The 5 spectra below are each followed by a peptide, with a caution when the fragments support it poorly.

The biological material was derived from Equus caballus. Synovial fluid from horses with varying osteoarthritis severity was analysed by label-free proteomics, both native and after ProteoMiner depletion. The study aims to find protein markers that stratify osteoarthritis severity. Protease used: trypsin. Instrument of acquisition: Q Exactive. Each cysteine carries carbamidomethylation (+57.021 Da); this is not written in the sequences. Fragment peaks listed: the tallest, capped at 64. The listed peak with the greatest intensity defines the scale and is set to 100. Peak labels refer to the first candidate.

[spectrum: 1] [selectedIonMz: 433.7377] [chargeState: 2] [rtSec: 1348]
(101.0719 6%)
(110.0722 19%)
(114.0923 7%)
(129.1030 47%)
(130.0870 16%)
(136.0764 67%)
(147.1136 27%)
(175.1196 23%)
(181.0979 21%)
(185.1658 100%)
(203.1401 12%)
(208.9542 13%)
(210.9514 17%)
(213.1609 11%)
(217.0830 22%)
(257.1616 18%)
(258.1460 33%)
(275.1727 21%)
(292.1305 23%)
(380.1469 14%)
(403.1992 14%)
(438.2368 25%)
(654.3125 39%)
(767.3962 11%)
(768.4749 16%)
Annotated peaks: y1+ 147.11 | y2+ 275.17 | y3+ 438.24 | y5+ 654.31 | y6+ 767.40 | b2+ 213.16 | y1-H2O+ 129.10 | y1-NH3+ 130.09 | y2-H2O+ 257.16 | y2-NH3+ 258.15 | a2+ 185.17 | int(SE) 217.08 | int(YQ) 292.13 | int(SEY) 380.15 | immonium Q 101.07 | immonium Y 136.08
Candidates, best first:
#1 VISEYQK	very high

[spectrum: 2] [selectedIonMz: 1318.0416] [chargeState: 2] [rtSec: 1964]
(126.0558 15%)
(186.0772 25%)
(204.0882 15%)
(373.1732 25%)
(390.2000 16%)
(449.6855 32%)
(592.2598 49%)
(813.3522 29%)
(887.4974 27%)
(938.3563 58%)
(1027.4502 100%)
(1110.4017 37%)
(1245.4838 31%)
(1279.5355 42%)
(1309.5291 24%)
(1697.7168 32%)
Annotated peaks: y3+ 390.20 | y5+ 592.26 | y8+ 938.36 | y10+ 1110.40 | b7+ 813.35 | b9+ 1027.45 | b11+ 1279.54 | b15+ 1697.72 | y3-NH3+ 373.17 | prec-NH3++ 1309.53
Candidates, best first:
#1 SNPDQRDVDHDFVGDACDSDQDK	high

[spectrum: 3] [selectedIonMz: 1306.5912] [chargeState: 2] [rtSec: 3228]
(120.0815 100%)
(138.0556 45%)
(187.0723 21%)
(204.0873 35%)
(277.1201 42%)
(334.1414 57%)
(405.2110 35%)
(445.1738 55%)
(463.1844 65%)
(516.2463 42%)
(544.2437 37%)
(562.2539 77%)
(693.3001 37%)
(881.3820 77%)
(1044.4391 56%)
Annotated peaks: y4+ 405.21 | y6+ 693.30 | y8+ 881.38 | y9+ 1044.44 | b2+ 187.07 | b3+ 334.14 | b4+ 463.18 | b5+ 562.25 | y5-NH3+ 516.25 | b4-H2O+ 445.17 | b5-H2O+ 544.24 | int(FE) 277.12 | immonium F 120.08
Candidates, best first:
#1 EGFEVVQGSVSSTNFYSTCQSNGK	high

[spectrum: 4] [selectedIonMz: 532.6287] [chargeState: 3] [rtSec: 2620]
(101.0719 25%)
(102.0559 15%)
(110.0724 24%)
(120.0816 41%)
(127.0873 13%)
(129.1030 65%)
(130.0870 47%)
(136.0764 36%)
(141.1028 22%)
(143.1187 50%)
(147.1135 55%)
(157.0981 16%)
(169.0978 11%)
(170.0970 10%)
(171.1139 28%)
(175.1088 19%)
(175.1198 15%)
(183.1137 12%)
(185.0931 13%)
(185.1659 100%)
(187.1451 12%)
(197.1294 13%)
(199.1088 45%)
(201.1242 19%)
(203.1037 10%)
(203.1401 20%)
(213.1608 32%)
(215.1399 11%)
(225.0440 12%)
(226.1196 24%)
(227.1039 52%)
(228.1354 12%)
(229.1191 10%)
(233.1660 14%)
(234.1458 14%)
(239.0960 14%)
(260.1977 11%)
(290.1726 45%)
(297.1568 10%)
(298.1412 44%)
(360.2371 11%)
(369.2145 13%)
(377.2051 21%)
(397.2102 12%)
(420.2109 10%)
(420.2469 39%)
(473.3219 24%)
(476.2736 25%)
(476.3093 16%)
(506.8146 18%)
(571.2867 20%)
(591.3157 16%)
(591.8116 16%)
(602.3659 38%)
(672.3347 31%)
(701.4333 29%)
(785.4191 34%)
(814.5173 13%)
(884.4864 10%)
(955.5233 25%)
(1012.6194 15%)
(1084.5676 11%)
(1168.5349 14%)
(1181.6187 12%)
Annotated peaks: y1+ 147.11 | y3+ 377.21 | y5+ 571.29 | y6+ 672.33 | y7+ 785.42 | y8+ 884.49 | y9+ 955.52 | y10+ 1084.57 | y11+ 1181.62 | y11++ 591.32 | b2+ 213.16 | y1-H2O+ 129.10 | y1-NH3+ 130.09 | a2+ 185.17 | int(PEA) 298.14 | int(PEAV) 397.21 | immonium E 102.06 | immonium H 110.07
Candidates, best first:
#1 VLTTPEAVLTGHTEK	very high

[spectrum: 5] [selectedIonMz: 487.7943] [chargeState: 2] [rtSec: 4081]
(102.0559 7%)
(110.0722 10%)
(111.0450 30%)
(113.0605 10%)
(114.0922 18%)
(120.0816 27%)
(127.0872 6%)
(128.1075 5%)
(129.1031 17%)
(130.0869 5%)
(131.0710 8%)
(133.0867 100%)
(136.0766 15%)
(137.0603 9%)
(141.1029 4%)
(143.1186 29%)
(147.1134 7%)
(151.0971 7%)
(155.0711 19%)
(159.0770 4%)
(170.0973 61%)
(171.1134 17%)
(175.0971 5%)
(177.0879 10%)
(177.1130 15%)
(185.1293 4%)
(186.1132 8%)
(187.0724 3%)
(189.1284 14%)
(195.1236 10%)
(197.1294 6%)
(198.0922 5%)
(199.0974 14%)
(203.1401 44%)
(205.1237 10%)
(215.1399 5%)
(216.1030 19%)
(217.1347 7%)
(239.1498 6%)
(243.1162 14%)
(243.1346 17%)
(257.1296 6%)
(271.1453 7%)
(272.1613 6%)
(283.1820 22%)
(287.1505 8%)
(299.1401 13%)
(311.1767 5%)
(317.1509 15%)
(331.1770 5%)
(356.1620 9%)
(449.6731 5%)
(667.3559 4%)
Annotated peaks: no ion series assigned
Candidates, best first: unknown